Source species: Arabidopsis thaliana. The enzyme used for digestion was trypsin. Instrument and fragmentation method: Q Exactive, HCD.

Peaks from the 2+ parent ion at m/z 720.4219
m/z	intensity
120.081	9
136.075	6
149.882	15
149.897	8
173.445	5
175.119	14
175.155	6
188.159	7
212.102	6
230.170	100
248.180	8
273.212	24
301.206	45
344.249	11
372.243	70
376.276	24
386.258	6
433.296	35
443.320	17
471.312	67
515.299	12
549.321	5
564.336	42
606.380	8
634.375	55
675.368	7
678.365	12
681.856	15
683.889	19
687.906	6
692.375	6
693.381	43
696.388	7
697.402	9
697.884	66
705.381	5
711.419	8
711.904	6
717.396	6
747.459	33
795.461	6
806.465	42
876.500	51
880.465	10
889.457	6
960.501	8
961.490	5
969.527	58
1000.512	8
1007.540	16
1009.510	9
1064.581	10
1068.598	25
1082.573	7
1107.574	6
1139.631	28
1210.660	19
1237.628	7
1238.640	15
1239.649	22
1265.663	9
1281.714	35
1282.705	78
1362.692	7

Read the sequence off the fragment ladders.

The neutral mass is 1438.829 Da for the 2+ precursor at m/z 720.4219.

y series from the C-terminal end, starting value H2O + H+ (19.018):
y1 376.276: +357.258 = K(+229.16)
y2 433.296: +57.020 = G
y3 564.336: +131.040 = M
y4 693.381: +129.045 = E
y5 806.465: +113.084 = L/I
y6 969.527: +163.062 = Y
y7 1068.598: +99.071 = V
y8 1139.631: +71.033 = A
Delta (MH+ - last y): 300.21 = A with the terminal +229.16

Take a proton (1.007) as the start and read the b series from the N-terminus:
b1 301.206: +300.199 = A with the terminal +229.16
b2 372.243: +71.037 = A
b3 471.312: +99.069 = V
b4 634.375: +163.063 = Y
b5 747.459: +113.084 = L/I
b6 876.500: +129.041 = E
b7 1007.540: +131.040 = M
From: last b ion; to: whole peptide (MH+ - H2O); difference: 414.29 = a gap, perhaps G + K(+229.16)

The sequence assigned to this spectrum is [TMT6plex]-AAVYLEMGK[TMT6plex], and its computed mass is 1438.826 Da. Caveat: nothing in these steps tells L from I.

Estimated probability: 99%
Assigned peaks: 136.075 (imm Y) | 230.170 (tag ion) | 273.212 (a1) | 301.206 (b1) | 344.249 (a2) | 372.243 (b2) | 376.276 (y1) | 433.296 (y2) | 443.320 (a3) | 471.312 (b3) | 564.336 (y3) | 606.380 (a4) | 634.375 (b4) | 675.368 (y4-H2O) | 693.381 (y4) | 711.419 (precursor-H2O 2+) | 711.904 (precursor-NH3 2+) | 747.459 (b5) | 806.465 (y5) | 876.500 (b6) | 969.527 (y6) | 1007.540 (b7) | 1068.598 (y7) | 1139.631 (y8)